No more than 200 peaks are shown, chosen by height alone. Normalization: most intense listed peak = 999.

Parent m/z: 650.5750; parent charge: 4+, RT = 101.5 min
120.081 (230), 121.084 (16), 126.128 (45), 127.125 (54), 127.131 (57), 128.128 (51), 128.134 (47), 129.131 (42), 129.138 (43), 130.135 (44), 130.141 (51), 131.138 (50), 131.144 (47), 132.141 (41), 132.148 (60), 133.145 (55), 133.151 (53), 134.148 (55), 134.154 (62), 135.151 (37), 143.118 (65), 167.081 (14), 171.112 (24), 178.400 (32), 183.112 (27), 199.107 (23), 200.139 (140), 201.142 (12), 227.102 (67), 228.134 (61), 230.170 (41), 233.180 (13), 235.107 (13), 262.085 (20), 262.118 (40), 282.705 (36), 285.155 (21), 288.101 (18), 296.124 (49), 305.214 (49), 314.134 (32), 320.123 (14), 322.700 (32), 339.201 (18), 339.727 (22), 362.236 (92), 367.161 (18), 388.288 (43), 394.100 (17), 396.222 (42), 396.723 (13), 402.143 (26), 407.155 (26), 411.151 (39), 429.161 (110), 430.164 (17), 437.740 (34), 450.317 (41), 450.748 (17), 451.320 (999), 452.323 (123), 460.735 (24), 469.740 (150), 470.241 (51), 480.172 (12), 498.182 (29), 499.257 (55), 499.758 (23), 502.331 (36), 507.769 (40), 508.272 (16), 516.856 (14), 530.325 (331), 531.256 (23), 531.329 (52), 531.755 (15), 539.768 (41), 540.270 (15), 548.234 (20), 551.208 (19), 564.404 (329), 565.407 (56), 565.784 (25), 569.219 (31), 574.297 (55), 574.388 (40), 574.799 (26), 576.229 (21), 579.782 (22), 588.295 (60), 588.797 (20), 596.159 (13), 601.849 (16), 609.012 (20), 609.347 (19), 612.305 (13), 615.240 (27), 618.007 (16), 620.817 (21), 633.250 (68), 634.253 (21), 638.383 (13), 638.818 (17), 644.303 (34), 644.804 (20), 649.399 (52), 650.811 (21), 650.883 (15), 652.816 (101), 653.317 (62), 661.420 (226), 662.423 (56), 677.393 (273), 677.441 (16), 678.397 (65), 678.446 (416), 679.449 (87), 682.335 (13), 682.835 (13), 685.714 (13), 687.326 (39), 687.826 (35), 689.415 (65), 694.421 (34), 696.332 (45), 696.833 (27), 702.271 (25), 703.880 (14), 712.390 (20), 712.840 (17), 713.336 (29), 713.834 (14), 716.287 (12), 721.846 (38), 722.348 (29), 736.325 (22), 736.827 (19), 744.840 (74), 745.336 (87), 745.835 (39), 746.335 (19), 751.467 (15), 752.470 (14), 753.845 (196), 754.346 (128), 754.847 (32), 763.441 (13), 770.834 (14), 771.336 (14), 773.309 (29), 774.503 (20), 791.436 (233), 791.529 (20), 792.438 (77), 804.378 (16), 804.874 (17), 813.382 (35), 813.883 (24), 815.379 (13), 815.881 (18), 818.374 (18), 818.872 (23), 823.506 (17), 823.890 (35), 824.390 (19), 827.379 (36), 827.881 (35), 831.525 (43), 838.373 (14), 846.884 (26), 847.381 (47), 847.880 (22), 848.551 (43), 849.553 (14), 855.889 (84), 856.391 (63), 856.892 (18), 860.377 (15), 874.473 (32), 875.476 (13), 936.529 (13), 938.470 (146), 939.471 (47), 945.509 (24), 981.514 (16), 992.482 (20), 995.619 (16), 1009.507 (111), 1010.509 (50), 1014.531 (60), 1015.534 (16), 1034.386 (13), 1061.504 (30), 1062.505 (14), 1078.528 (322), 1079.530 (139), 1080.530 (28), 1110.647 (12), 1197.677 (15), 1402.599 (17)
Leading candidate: [TMTpro]-GPAFNM[Oxidation]AS[Phospho]PESDFGINLK[TMTpro] (99%)
Formula: C100[13C]14H178N23[15N]4O37PS | Neutral mass: 2598.271 Da
Fragment annotation: [(451.320, "y1"), (564.404, "y2"), (282.705, "y2++"), (678.446, "y3"), (339.727, "y3++"), (791.529, "y4"), (848.551, "y5"), (995.619, "y6"), (1110.647, "y7"), (1197.677, "y8"), (712.390, "y10++"), (362.236, "b1"), (530.325, "b3"), (677.393, "b4"), (791.436, "b5"), (938.470, "b6"), (1009.507, "b7"), (1402.599, "b10"), (661.420, "y3-NH3"), (774.503, "y4-NH3"), (831.525, "y5-NH3"), (703.880, "y10-NH3++"), (874.473, "b6-CH4SO"), (945.509, "b7-CH4SO"), (992.482, "b7-NH3"), (1078.528, "b8-H3PO4"), (502.331, "a3"), (649.399, "a4"), (763.441, "a5"), (981.514, "a7"), (143.118, "int. GI-CO"), (171.112, "int. GI"), (199.107, "int. PE-CO"), (200.139, "int. IN-CO"), (227.102, "int. PE"), (228.134, "int. IN"), (262.085, "int. NM[Oxidation]"), (262.118, "int. FN"), (285.155, "int. GIN"), (296.124, "int. PES-H2O"), (314.134, "int. PES"), (320.123, "int. DFG"), (394.100, "int. S[Phospho]PE"), (407.155, "int. SDFG"), (429.161, "int. PESD"), (576.229, "int. PESDF"), (633.250, "int. PESDFG"), (120.081, "imm(F)"), (305.214, "tag ion"), (126.128, "reporter ion"), (127.125, "reporter ion"), (127.131, "reporter ion"), (128.128, "reporter ion"), (128.134, "reporter ion"), (129.131, "reporter ion"), (129.138, "reporter ion"), (130.135, "reporter ion"), (130.141, "reporter ion"), (131.138, "reporter ion"), (131.144, "reporter ion"), (132.141, "reporter ion"), (132.148, "reporter ion"), (133.145, "reporter ion"), (133.151, "reporter ion"), (134.148, "reporter ion"), (134.154, "reporter ion"), (135.151, "reporter ion"), (121.084, "imm(F) iso1"), (201.142, "int. IN-CO iso1"), (430.164, "int. PESD iso1"), (452.323, "y1 iso1"), (531.329, "b3 iso1"), (565.407, "y2 iso1"), (634.253, "int. PESDFG iso1"), (662.423, "y3-NH3 iso1"), (678.397, "b4 iso1"), (679.449, "y3 iso1"), (792.438, "b5 iso1"), (849.553, "y5 iso1"), (875.476, "b6-CH4SO iso1"), (939.471, "b6 iso1"), (1010.509, "b7 iso1"), (1079.530, "b8-H3PO4 iso1"), (1080.530, "b8-H3PO4 iso2")]

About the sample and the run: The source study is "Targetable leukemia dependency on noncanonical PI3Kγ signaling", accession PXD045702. Source species: Homo sapiens. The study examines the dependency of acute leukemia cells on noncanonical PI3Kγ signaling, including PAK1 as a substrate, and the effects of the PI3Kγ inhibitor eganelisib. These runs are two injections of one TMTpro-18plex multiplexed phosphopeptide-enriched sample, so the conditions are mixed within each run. The sample: extract: phosphopeptide enrichment (Fe-NTA). Protein digestion was performed with trypsin. Measured on Orbitrap Fusion Lumos (HCD).